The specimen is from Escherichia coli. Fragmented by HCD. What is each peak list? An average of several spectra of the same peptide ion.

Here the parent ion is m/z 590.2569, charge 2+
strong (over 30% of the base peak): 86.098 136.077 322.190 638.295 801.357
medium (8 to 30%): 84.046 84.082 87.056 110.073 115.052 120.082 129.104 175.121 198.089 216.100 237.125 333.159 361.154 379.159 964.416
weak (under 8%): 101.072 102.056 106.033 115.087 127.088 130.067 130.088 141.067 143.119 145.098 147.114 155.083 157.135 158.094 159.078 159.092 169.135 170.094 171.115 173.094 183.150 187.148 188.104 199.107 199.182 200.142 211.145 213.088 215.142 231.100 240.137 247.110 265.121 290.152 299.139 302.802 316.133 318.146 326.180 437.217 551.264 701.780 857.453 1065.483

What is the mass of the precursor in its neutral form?
Result 1178.499 Da; calc: (m/z − 1.00728) × 2.

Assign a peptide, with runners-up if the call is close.
(+43.01)-ATYYSNDFR - firm, 99%

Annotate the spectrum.
175.12 y1, 322.19 y2, 437.22 y3, 551.26 y4, 638.30 y5, 801.36 y6, 964.42 y7, 1065.48 y8, 115.05 b1, 216.10 b2, 379.16 b3, 158.09 y1-17, 198.09 b2-18, 361.15 b3-18, 87.06 a1, 188.10 a2, 237.13 internal-TY-28, 247.11 internal-TY-18, 265.12 internal-TY, 120.08 imm. F, 136.08 imm. Y